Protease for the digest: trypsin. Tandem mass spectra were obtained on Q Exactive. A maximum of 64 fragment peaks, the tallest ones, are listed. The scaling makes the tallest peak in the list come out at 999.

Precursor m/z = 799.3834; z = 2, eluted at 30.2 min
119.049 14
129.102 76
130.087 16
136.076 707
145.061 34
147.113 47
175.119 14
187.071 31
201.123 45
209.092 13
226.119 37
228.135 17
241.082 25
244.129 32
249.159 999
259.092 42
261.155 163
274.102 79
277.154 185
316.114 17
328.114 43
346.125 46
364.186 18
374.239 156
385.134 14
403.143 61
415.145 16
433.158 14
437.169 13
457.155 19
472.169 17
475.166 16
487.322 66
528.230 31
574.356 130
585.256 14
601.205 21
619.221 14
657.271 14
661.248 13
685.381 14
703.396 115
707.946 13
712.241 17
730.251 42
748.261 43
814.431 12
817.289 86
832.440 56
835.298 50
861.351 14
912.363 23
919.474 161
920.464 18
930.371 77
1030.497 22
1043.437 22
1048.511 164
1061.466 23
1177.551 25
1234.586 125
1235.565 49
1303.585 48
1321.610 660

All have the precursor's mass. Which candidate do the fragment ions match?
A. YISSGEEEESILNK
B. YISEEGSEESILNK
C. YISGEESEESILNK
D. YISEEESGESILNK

It is C, YISGEESEESILNK.

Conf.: high
Assigned peaks: 129.102 [y1-H2O], 130.087 [y1-NH3], 136.076 [Imm-Y], 145.061 [SG internal], 147.113 [y1], 187.071 [GE internal], 201.123 [IS internal], 228.135 [LN internal], 241.082 [EE-H2O internal], 244.129 [y2-NH3], 249.159 [a2], 259.092 [EE internal], 261.155 [y2], 274.102 [SGE internal], 277.154 [b2], 316.114 [GEE internal], 328.114 [EES-H2O internal], 346.125 [EES internal], 364.186 [b3], 374.239 [y3], 403.143 [SGEE internal], 433.158 [SEES internal], 475.166 [EESE internal], 487.322 [y4], 574.356 [y5], 685.381 [y6-H2O], 703.396 [y6], 814.431 [y7-H2O], 832.440 [y7], 919.474 [y8], 1030.497 [y9-H2O], 1048.511 [y9], 1177.551 [y10], 1234.586 [y11], 1321.610 [y12]